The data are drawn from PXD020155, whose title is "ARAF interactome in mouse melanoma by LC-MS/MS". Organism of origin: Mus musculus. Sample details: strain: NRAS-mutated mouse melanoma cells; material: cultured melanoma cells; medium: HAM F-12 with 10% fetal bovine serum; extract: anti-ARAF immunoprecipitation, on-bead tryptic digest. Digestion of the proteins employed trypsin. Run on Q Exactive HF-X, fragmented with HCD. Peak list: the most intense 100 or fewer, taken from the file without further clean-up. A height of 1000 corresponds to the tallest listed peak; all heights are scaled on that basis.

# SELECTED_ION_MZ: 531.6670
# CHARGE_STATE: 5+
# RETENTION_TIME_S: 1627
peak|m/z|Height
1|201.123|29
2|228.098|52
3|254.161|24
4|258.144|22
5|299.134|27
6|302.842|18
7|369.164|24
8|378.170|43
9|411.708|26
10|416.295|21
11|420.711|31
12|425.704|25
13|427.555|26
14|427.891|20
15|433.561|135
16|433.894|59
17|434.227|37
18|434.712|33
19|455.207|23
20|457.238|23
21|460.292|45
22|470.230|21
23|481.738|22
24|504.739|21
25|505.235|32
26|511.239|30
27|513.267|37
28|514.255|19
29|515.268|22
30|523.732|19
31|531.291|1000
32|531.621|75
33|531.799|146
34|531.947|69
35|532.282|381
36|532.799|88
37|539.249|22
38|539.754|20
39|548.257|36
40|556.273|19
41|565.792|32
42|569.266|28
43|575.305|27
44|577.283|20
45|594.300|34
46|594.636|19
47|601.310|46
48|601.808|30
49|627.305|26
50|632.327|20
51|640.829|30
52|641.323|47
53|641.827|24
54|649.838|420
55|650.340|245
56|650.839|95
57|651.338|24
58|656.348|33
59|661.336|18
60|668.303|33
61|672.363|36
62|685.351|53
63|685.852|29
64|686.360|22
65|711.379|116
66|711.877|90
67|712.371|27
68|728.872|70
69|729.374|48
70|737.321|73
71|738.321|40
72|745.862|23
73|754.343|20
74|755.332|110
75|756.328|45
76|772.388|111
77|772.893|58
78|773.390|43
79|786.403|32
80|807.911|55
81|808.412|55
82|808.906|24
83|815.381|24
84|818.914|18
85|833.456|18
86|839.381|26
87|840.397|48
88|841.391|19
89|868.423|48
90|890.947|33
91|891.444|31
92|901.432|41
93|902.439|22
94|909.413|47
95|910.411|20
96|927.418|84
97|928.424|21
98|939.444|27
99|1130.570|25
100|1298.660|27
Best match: ATPRPDSN[Deamidated]SLASSAPATKDNPDGKQK [90%]
Modified residues: deamidation on N8; Monoisotopic mass: 2653.2944 Da; Bonds covered: 15 of 25; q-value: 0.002; Protein match: Treacle protein (Tcof1, O08784); Protein positions: 1065-1090; Species: Mus musculus; Neutral mass: 2653.299 Da; Residues the ladder does not order: A1-N8, G23-K26
Interpreted peaks: y4 460.292; y5 575.305; y6 672.363; y7 786.403; y8 901.432; y9(2+) 515.268; y10 1130.570; y10(2+) 565.792; y11(2+) 601.310; y12 1298.660; y12(2+) 649.838; y12(3+) 433.561; y13(2+) 685.351; y13(3+) 457.238; y14(2+) 728.872; y15(2+) 772.388; y16(2+) 807.911; b8 840.397; b9 927.418; b11(2+) 556.273; y2-NH3 258.144; y12-H2O(2+) 640.829; y12-NH3(2+) 641.323; b9-H2O 909.413; b9-H2O(2+) 455.207; b16-NH3(2+) 754.343; b18-H2O(2+) 868.423; internal SL 201.123; internal PR 254.161; internal PATKD 513.267; internal PATKDN 627.305; y12(3+)+i 433.894; y12(3+)+2i 434.227; y11(2+)+i 601.808; y12-NH3(2+)+i 641.827; y12(2+)+i 650.340; y12(2+)+2i 650.839; y12(2+)+3i 651.338; y13(2+)+i 685.852; y14(2+)+i 729.374; y15(2+)+i 772.893; y15(2+)+2i 773.390; y16(2+)+i 808.412; y16(2+)+2i 808.906; y8+i 902.439; b9-H2O+i 910.411; b9+i 928.424